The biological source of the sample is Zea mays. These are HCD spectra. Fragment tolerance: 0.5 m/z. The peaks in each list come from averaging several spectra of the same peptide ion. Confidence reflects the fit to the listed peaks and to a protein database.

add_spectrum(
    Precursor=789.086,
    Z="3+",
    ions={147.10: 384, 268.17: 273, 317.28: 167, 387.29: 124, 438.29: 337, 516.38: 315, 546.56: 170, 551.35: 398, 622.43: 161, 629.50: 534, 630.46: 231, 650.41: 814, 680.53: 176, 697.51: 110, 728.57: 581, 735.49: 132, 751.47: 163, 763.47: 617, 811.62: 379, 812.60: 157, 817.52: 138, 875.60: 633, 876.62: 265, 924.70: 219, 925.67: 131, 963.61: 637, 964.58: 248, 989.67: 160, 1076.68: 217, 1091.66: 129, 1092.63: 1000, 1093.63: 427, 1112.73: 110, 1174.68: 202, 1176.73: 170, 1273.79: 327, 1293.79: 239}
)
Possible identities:
1. NEGHLVLAEEPSTLM[Oxidation]VLQAAVK (99%)
Modifications: oxidation on M15
Chemical formula: C103H173N27O34S
Calculated monoisotopic mass: 2364.2359 Da
Explained intensity: 76%
Bond coverage: 15 of 21
Residues whose order the peaks leave open: E2-H4, A8-E9, S12-L14, A20-V21
Annotated peaks: 147.10 y1 | 317.28 y3 | 438.29 b4 | 516.38 y5 | 551.35 b5 | 622.43 a6 | 629.50 y6 | 630.46 y6+i | 650.41 b6 | 680.53 b13-H2O^2 | 728.57 y7 | 735.49 a7 | 751.47 y21^3 | 763.47 b7 | 817.52 b8-NH3 | 875.60 y8 | 876.62 y8+i | 963.61 b9 | 989.67 b18^2 | 1092.63 b10 | 1093.63 b10+i | 1176.73 y11 | 1273.79 y12